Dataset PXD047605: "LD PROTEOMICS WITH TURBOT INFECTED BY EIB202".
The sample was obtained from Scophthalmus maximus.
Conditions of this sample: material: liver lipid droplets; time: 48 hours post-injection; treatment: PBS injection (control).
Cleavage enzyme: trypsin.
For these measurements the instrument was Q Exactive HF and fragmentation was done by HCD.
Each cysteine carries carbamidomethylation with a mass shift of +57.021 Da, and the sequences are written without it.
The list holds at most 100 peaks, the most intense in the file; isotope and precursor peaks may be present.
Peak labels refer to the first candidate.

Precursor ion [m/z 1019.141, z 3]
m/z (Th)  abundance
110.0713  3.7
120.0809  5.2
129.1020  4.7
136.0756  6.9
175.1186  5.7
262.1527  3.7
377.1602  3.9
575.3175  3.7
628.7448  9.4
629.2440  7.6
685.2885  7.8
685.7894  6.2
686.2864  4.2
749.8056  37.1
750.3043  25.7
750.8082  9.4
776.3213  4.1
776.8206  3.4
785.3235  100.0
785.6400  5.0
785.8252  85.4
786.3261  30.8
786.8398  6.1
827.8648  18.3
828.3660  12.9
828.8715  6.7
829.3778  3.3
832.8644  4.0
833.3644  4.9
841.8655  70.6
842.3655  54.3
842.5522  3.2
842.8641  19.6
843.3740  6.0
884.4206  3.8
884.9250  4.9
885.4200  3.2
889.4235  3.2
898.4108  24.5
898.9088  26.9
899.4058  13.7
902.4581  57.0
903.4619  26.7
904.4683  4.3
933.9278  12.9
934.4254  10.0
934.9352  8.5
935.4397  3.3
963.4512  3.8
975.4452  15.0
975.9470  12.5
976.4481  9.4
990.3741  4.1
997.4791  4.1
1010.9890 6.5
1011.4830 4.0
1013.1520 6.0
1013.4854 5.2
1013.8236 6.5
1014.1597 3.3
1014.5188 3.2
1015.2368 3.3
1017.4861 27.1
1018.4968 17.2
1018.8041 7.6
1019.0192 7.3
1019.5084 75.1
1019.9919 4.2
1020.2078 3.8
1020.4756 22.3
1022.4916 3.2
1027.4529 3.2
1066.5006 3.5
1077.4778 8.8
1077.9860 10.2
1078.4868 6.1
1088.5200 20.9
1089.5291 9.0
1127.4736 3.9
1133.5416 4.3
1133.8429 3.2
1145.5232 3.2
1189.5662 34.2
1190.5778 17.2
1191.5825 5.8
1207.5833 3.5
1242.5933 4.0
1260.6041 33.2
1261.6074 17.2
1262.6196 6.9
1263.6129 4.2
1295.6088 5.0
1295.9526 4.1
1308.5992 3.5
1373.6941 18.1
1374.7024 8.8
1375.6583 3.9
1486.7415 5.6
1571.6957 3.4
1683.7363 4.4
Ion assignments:
175.12 y1 +R
262.15 y2 +S
575.32 y5 +AEI
902.46 y8 +PTE
1017.49 y9 +D
1088.52 y10 +A
1189.57 y11 +T
1260.60 y12 +A
1373.69 y13 +L
377.16 b3 +(pyro)-QQH
990.37 b8
628.74 b10^2+ +HE
685.29 b11^2+ +L
749.81 b12^2+ +E
785.32 b13^2+ +A
841.87 b14^2+ +L
898.41 b15^2+ +L
933.93 b16^2+ +A
1077.48 b19^2+ +TAD
1242.59 y12-H2O
776.32 b13-H2O^2+
832.86 b14-H2O^2+
833.36 b14-NH3^2+
975.45 b17-H2O^2+
1013.15 parent-H2O^3+
110.07 immonium H
629.24 b10^2+ isotope
685.79 b11^2+ isotope
686.29 b11^2+ 2nd isotope
750.30 b12^2+ isotope
750.81 b12^2+ 2nd isotope
776.82 b13-H2O^2+ isotope
785.83 b13^2+ isotope
786.33 b13^2+ 2nd isotope
842.37 b14^2+ isotope
842.86 b14^2+ 2nd isotope
898.91 b15^2+ isotope
899.41 b15^2+ 2nd isotope
903.46 y8 isotope
904.47 y8 2nd isotope
934.43 b16^2+ isotope
934.94 b16^2+ 2nd isotope
935.44 b16^2+ 3rd isotope
975.95 b17-H2O^2+ isotope
976.45 b17-H2O^2+ 2nd isotope
1013.49 parent-H2O^3+ isotope
1013.82 parent-H2O^3+ 2nd isotope
1014.16 parent-H2O^3+ 3rd isotope
1018.50 y9 isotope
1077.99 b19^2+ isotope
1078.49 b19^2+ 2nd isotope
1089.53 y10 isotope
1190.58 y11 isotope
1191.58 y11 2nd isotope
1261.61 y12 isotope
1262.62 y12 2nd isotope
1263.61 y12 3rd isotope
1374.70 y13 isotope
Interpretation: (pyro)-QQHEESMHHELEALLATADPTEAEISR - 99%
Calculated mass: 3054.3989 Da
Share of listed intensity explained: 77%
Bonds covered: 15 of 26
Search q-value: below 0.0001
Observed mass: 3054.401 Da
Order not fixed by the main ion series: Q1-H3, E4-H8, H9-E10, P20-E22, A23-I25